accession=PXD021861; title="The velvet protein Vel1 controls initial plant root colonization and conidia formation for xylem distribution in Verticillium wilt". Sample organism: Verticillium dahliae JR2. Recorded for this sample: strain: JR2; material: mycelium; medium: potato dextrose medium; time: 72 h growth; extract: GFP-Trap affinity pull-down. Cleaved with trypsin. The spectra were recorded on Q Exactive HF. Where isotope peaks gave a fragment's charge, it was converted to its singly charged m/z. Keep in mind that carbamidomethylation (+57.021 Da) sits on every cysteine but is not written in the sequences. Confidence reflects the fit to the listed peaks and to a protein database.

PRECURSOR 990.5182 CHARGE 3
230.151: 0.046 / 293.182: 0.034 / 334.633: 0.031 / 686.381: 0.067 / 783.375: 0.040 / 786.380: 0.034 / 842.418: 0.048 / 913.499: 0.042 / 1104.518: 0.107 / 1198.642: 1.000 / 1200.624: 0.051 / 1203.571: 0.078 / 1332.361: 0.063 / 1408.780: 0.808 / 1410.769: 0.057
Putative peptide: TKPTDLADFDVLGSTPIPSTNIEATLPR
Chance of being right: 0.90
Alternatives: nothing close
Modifications: none
Formula: C131H213N33O45
Precursor mass error: -2.2 ppm
Intensity explained: 88%
From protein: NADH dehydrogenase [ubiquinone] 1 alpha subcomplex assembly factor 3 (BJF96_g1897, A0A2J8CDJ1)
Protein positions: 52-79
Stretches of unproven order: T1-K2, P3-D8, F9-D10, L12-T15, P16-I17, P18-T20, N21-I22, E23-R28
Fragment assignments: b2 = 230.151 | y6 = 686.381 | b8 = 842.418 | y8 = 913.499 | b10 = 1104.518 | y11 = 1198.642 | b11 = 1203.571 | y13 = 1408.780